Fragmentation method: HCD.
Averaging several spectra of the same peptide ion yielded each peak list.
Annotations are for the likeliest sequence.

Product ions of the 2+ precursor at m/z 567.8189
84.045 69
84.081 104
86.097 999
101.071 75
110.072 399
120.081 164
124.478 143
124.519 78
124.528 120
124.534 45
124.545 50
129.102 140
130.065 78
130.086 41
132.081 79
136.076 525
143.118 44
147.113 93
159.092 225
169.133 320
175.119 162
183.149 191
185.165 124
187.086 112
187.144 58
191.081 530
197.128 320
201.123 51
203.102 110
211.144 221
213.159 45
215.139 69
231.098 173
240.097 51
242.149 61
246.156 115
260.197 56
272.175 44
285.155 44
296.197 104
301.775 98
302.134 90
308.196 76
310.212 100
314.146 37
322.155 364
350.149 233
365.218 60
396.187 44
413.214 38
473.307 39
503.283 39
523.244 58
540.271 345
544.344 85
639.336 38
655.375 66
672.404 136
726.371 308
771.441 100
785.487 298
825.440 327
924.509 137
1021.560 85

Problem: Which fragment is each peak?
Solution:
* 84.05 = imm Q-NH3
* 84.08 = imm K-NH3
* 86.10 = imm L/I
* 101.07 = imm Q
* 129.10 = y1-H2O
* 130.09 = y1-NH3
* 136.08 = imm Y
* 147.11 = y1
* 159.09 = imm W
* 260.20 = y2
* 285.16 = ANV internal
* 314.15 = QAN internal
* 322.16 = a2
* 350.15 = b2
* 413.21 = QANV internal
* 473.31 = y4
* 544.34 = y5
* 655.38 = y6-NH3
* 672.40 = y6
* 785.49 = y7

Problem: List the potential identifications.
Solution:
* YWIQANVLK, probability 99%

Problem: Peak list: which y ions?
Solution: y1, y2, y4, y5, y6 and y7.

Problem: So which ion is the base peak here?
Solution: That peak, m/z 86.097, is imm L/I: the immonium ion of leucine or isoleucine.